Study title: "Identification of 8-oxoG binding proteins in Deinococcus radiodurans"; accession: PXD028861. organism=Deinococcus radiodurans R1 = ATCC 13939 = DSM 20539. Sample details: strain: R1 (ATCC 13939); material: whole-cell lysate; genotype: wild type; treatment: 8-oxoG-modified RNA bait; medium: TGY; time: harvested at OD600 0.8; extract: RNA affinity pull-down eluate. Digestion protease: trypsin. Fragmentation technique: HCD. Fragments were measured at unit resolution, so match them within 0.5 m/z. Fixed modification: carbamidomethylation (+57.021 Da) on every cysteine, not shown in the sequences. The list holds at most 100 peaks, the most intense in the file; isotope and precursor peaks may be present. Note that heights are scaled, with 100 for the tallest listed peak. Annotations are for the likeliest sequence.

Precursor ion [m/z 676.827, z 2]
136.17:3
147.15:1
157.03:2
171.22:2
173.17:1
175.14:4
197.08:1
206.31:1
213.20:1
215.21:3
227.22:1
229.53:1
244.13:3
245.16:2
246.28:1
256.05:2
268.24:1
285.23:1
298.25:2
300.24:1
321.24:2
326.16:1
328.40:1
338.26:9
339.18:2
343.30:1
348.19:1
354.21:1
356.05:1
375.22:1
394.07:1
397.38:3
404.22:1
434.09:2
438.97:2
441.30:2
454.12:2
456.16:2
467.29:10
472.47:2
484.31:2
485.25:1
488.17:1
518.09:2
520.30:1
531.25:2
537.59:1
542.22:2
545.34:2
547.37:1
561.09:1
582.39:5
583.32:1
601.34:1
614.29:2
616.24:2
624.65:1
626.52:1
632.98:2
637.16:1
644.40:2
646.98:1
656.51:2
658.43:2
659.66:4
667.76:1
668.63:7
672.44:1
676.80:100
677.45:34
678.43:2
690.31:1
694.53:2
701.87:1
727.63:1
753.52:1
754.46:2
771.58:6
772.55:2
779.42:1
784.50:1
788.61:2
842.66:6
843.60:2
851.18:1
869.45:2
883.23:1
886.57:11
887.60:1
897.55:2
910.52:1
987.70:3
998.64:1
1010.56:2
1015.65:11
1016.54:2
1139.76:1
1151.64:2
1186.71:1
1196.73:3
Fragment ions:
- 175.14: y1 +R
- 338.26: y2 +Y
- 467.29: y3 +E
- 582.39: y4 +D
- 784.50: y6 +SD
- 897.55: y7 +L
- 1010.56: y8 +L
- 1139.76: y9 +E
- 1196.73: y10 +G
- 343.30: b3 +RGE
- 656.51: b6 +LLS
- 771.58: b7 +D
- 886.57: b8 +D
- 1015.65: b9 +E
- 321.24: y2-NH3
- 326.16: b3-NH3
- 753.52: b7-H2O
- 754.46: b7-NH3
- 869.45: b8-NH3
- 998.64: b9-NH3
- 136.17: immonium Y
- 583.32: y4 isotope
- 772.55: b7 isotope
- 887.60: b8 isotope
- 1016.54: b9 isotope
Suggested sequence: RGELLSDDEYR
Confidence in the match: almost certain
Other contenders: nothing close
Modifications: none
Monoisotopic mass: 1351.6368 Da
Intensity explained: 25%
Backbone bonds with an ion: 10 of 10
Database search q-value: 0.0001
Species: Deinococcus radiodurans
Neutral mass: 1351.639 Da